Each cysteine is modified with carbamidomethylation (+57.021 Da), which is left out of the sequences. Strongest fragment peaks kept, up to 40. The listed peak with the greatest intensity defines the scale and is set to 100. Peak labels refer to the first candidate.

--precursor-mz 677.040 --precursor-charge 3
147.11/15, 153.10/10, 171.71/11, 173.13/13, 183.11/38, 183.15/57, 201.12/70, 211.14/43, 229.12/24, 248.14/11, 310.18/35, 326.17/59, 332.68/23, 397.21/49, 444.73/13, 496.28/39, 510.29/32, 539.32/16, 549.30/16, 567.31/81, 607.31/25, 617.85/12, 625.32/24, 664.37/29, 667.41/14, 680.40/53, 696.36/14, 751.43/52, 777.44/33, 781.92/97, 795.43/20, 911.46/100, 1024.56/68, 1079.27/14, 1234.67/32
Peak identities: {"147.11": "y1 +K", "310.18": "y2 +Y", "510.29": "y4 +TV", "680.40": "y6 +GI", "751.43": "y7 +A", "911.46": "y8 +C", "1024.56": "y9 +L", "1234.67": "y11 +PI", "617.85": "y11 2+", "229.12": "b2 +EV", "326.17": "b3 +P", "625.32": "b6 +LDA", "795.43": "b8 +VA", "607.31": "b6-H2O", "201.12": "a2", "183.15": "internal PL-CO", "211.14": "internal PL", "397.21": "internal PLDA", "496.28": "internal PLDAV", "567.31": "internal PLDAVA"}
First choice: EVPLDAVAPILCAGITVYK (fairly high, 95%)
Mods: only the fixed ones
Elemental formula: C93H153N21O27S
Matched intensity: 72%
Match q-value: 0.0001
Protein: alcohol dehydrogenase (ASPBRDRAFT_58052, A0A1L9UAX2)
Residues: 143-161
Neutral mass: 2028.098 Da

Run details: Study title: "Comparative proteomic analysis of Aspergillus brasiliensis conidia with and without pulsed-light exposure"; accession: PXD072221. The sample analysed here came from Aspergillus brasiliensis CBS 101740. Sample details: strain: CBS 101740; material: conidia; treatment: pulsed light; dose: 1.24 J/cm2. Proteins were cut into peptides with trypsin. Mass spectrometer: Q Exactive HF.